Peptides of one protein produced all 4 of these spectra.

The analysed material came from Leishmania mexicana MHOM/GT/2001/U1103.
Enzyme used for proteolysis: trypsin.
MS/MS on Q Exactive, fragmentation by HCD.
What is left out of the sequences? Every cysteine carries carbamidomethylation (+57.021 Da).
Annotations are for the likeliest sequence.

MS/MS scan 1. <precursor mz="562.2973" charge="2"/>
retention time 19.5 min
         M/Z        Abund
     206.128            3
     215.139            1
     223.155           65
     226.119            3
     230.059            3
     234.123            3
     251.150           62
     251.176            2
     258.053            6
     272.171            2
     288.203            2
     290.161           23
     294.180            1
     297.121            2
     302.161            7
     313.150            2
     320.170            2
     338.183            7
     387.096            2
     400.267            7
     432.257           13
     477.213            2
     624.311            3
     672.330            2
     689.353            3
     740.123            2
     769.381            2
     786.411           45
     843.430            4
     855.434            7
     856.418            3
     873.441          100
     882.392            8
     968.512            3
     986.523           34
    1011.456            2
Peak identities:
y2+	288.20
y4+	432.26
y6+	689.35
y7+	786.41
y8+	873.44
y9+	986.52
b2+	251.15
b3+	338.18
y6-NH3+	672.33
y7-NH3+	769.38
y8-H2O+	855.43
y8-NH3+	856.42
y9-H2O+	968.51
b3-H2O+	320.17
a2+	223.16
internal PQ	226.12
internal SPQ	313.15
Peptide matches:
#1 HLSPQEGSLR | 99%

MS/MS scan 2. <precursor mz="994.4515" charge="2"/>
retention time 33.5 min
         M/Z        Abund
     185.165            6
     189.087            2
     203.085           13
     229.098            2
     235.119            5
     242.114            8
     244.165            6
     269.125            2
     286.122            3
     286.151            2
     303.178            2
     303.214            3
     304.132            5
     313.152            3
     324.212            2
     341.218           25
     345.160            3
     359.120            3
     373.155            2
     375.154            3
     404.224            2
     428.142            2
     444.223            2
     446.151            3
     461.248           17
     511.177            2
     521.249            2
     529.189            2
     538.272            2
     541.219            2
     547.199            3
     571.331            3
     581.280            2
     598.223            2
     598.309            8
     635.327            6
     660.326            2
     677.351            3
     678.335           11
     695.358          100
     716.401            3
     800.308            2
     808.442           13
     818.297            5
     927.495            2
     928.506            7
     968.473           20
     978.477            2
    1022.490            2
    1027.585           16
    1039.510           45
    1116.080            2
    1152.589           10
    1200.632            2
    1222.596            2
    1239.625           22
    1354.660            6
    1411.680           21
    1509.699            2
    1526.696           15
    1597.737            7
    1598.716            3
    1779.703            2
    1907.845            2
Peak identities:
y2+	303.18
y3+	404.22
y4+	461.25
y5+	598.31
y6+	695.36
y7+	808.44
y8+	968.47
y9+	1039.51
y10+	1152.59
y11+	1239.63
y12+	1354.66
y13+	1411.68
y14+	1526.70
y15+	1597.74
b2+	203.09
b3+	304.13
y2-NH3+	286.15
y4-NH3+	444.22
y5-NH3+	581.28
y6-H2O+	677.35
y6-NH3+	678.34
y9-NH3+	1022.49
y11-NH3+	1222.60
b3-H2O+	286.12
b4-H2O+	373.16
b9-H2O+	818.30
internal TS	189.09
internal PH	235.12
internal IAC	345.16
internal ADGD	359.12
internal TSAD	375.15
internal PHGTQ	521.25
Peptide matches:
#1 MATSADGDSIACIPHGTQR | 99%

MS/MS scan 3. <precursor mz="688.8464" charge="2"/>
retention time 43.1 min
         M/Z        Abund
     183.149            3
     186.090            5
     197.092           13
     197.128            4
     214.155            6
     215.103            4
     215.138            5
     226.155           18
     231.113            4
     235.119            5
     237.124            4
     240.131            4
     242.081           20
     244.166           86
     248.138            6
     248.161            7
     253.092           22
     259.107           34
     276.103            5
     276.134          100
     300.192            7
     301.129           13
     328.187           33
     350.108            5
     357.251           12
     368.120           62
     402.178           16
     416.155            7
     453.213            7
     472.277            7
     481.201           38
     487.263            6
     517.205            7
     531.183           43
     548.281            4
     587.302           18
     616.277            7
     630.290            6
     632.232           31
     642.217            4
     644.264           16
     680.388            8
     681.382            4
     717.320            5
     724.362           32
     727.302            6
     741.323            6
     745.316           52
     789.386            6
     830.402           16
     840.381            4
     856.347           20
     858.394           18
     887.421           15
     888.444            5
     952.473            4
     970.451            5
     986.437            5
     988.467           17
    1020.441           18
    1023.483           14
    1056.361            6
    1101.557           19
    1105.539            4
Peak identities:
y2+	244.17
y3+	357.25
y4+	472.28
y5+	587.30
y6+	724.36
y7+	887.42
y8+	988.47
y9+	1101.56
b2+	276.13
b7++	453.21
b8+	1020.44
y2-H2O+	226.16
b2-NH3+	259.11
a2+	248.14
internal HDD	368.12
internal TYH	402.18
internal YHD	416.16
internal HDDL	481.20
internal TYHD	517.21
internal YHDD	531.18
Peptide matches:
#1 FQLTYHDDLPK | 99%

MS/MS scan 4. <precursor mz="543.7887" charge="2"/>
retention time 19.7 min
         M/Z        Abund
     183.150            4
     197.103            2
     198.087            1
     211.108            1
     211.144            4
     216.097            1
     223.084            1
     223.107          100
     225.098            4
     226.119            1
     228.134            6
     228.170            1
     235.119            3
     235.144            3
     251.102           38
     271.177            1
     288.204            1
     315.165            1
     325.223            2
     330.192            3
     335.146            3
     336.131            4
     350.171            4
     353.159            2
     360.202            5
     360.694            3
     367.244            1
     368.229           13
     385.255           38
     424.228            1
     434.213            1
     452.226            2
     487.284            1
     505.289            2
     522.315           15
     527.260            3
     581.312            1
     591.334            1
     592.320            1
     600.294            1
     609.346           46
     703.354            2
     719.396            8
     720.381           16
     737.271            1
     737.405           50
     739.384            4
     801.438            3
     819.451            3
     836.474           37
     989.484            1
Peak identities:
y2+	288.20
y3+	385.26
y4+	522.32
y5+	609.35
y6+	737.41
y7+	836.47
b2+	251.10
b3+	350.17
y2-NH3+	271.18
y3-H2O+	367.24
y3-NH3+	368.23
y4-NH3+	505.29
y5-H2O+	591.33
y5-NH3+	592.32
y6-H2O+	719.40
y6-NH3+	720.38
y6-H2O++	360.20
y6-NH3++	360.69
y7-NH3+	819.45
a2+	223.11
internal PL-CO	183.15
internal SH-CO	197.10
internal QS-H2O	198.09
internal PL	211.14
internal QS	216.10
internal SH	225.10
internal VQ	228.13
internal HP	235.12
internal VQS	315.17
internal QSH-H2O	335.15
internal QSH	353.16
internal VQSH	452.23
Peptide matches:
#1 SYVQSHPLR | 99%

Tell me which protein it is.
Uncharacterized protein (LMXM_14_0260, E9APL9).

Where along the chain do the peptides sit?
SYVQSHPLR (88-96), HLSPQEGSLR (185-194), FQLTYHDDLPK (238-248), MATSADGDSIACIPHGTQR (547-565).

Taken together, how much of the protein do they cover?
The protein has 722 residues and they cover 49 of them (7%).